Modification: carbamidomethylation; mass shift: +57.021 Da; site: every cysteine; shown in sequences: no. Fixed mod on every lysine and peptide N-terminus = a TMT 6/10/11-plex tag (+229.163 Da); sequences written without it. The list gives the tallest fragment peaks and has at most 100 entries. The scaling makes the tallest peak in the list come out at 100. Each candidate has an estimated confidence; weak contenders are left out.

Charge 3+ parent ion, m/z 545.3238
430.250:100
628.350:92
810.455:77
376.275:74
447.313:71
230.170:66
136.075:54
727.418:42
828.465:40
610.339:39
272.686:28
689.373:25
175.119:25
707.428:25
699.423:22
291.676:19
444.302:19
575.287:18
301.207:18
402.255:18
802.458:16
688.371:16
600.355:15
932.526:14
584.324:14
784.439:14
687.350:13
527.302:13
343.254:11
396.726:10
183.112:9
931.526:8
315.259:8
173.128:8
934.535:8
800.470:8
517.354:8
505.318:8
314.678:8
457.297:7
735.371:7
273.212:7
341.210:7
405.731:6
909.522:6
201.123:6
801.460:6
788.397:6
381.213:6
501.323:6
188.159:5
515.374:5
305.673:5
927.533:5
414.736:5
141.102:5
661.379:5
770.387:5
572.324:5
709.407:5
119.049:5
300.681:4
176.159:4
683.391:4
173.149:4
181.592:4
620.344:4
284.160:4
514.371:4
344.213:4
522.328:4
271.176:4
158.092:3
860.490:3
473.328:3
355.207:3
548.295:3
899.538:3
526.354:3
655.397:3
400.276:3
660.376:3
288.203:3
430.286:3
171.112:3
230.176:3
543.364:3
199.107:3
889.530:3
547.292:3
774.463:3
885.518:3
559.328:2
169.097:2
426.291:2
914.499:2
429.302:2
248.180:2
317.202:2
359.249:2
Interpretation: AEPTVTVYPAK (99%)
Molecular formula: C70[13C]8H126N14[15N]2O21; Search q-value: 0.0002
Ions assigned: 136.075 [immonium Y] | 141.102 [internal-PA-CO] | 169.097 [internal-PA] | 171.112 [internal-PT-CO] | 173.128 [internal-TV-CO] | 183.112 [internal-TV-H2O] | 199.107 [internal-PT] | 201.123 [internal-TV] | 230.170 [whole tag] | 272.686 [y3++] | 273.212 [a1] | 301.207 [b1] | 359.249 [y1-NH3] | 376.275 [y1] | 402.255 [a2] | 429.302 [y2-H2O] | 430.250 [b2] | 430.286 [y2-NH3] | 447.313 [y2] | 526.354 [y3-H2O] | 527.302 [b3] | 600.355 [a4] | 610.339 [b4-H2O] | 628.350 [b4] | 699.423 [a5] | 707.428 [y4] | 709.407 [b5-H2O] | 727.418 [b5] | 800.470 [a6] | 810.455 [b6-H2O] | 828.465 [b6] | 889.530 [y6-H2O] | 899.538 [a7] | 909.522 [b7-H2O] | 927.533 [b7]
Likely interfering peptide: NLDDTIDDEK [z=3] - 457.297 [b2] | 505.318 [y2] | 572.324 [b3] | 620.344 [y3] | 687.350 [b4] | 735.371 [y4] | 788.397 [b5]

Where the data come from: This sample is of Sus scrofa domesticus origin. Conditions of this sample: material: lung tissue; tmt mix: control and hydrogen sulfide inhalation lung samples; fraction: fraction 4. Proteins were digested with trypsin. Which instrument and fragmentation? Orbitrap Fusion Lumos and HCD.